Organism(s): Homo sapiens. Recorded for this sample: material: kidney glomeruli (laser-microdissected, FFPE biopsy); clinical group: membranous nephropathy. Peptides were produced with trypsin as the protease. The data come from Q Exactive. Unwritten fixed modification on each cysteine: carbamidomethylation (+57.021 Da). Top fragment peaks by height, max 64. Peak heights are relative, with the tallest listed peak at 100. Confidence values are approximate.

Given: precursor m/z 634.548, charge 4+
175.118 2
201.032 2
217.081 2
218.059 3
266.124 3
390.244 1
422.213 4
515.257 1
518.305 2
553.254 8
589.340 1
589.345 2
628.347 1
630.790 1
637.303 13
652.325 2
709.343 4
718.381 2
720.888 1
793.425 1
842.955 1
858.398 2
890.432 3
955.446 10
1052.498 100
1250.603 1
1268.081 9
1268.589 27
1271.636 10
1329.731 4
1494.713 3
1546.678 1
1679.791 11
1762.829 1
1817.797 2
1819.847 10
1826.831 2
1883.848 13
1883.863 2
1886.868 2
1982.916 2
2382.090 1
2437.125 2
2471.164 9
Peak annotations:
| m/z | ion |
|---|---|
| 175.118 | y1 |
| 266.124 | b2 |
| 390.244 | y3 |
| 422.213 | b4 |
| 518.305 | y4 |
| 553.254 | b5 |
| 589.340 | y5 |
| 652.325 | b6 |
| 709.343 | b7 |
| 718.381 | y6 |
| 890.432 | y8 |
| 1268.081 | precursor 2+ |
| 1268.589 | precursor 2+ M+1 |
| 1546.678 | b14 |
| 1817.797 | b17 |
| 1826.831 | y16 |
| 1883.848 | y17 |
| 1982.916 | y18 |
Call: HQGVMVGMGQK(+27.99)DSYVGDEAQSKR
Confidence: moderate
Runners-up: HQGVMVGMGQKDS(+27.99)YVGDEAQSKR [very low]
Too few site-determining ions to place the modification firmly.
Neutral mass: 2534.163 Da